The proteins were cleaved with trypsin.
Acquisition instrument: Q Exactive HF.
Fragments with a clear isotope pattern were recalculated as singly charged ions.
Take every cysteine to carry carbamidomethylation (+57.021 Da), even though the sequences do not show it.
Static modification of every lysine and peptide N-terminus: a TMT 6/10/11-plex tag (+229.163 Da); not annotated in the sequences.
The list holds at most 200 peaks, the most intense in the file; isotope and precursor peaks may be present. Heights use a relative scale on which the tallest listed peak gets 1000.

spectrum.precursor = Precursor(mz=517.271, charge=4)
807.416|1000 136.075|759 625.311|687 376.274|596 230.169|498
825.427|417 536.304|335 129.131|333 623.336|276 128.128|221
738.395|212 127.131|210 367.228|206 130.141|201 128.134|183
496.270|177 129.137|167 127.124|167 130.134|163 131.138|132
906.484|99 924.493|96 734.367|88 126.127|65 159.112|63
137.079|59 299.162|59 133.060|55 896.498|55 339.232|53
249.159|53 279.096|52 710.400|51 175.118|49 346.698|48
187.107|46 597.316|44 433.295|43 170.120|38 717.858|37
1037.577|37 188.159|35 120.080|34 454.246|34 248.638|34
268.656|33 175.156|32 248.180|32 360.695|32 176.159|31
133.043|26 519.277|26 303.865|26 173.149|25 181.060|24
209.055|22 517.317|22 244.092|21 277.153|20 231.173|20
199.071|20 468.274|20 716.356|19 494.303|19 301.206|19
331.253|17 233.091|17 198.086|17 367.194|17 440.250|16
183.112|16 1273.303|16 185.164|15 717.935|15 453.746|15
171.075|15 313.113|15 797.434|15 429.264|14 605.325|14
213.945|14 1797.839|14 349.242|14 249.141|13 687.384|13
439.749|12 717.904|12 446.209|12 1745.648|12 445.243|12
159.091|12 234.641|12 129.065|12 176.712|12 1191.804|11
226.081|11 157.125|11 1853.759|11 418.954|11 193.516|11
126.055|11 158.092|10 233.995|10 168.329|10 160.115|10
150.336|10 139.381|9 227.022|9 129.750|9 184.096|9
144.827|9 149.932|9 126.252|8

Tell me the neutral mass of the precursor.
The expression (m/z − 1.00728) × 4 evaluates to 2065.055 Da.

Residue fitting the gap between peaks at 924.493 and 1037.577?
Peak-to-peak difference 113.084; matches leucine or isoleucine (L/I), residue mass 113.084.

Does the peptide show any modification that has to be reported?
No, nothing to report.

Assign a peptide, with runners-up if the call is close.
#1 HEELSVLYDQSCK | firm, 99%

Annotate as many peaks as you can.
y1 (376.274), y2 (536.304), y2 2+ (268.656), y3 (623.336), b1 (367.228), b2 (496.270), b2 2+ (248.638), b3 (625.311), b4 (738.395), b5 (825.427), b6 (924.493), b7 (1037.577), y2-NH3 (519.277), y3-H2O (605.325), y4-NH3 (734.367), y4-H2O 2+ (367.194), b4-H2O 2+ (360.695), b5-H2O (807.416), b6-H2O (906.484), b6-H2O 2+ (453.746), a1 (339.232), a2 (468.274), a3 (597.316), a4 (710.400), a5 (797.434), a6 (896.498), int SV-CO (159.112), int SV (187.107), int DQ (244.092), int LY-CO (249.159), int LY (277.153), int YD (279.096), C(cam) immonium (133.043), Y immonium (136.075), tag ion (230.169), reporter ion (126.127), reporter ion (127.124), reporter ion (127.131), reporter ion (128.128), reporter ion (128.134), reporter ion (129.131), reporter ion (129.137), reporter ion (130.134), reporter ion (130.141), reporter ion (131.138), Y immonium iso1 (137.079), int SV-CO iso1 (160.115), tag ion iso1 (231.173), b2 2+ iso1 (249.141)

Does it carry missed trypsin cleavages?
Zero.

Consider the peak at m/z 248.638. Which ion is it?
The signal at m/z 248.638 corresponds to b2 2+, namely the first 2 residues (HE), charge 2+.

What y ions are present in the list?
y1, y2 and y3.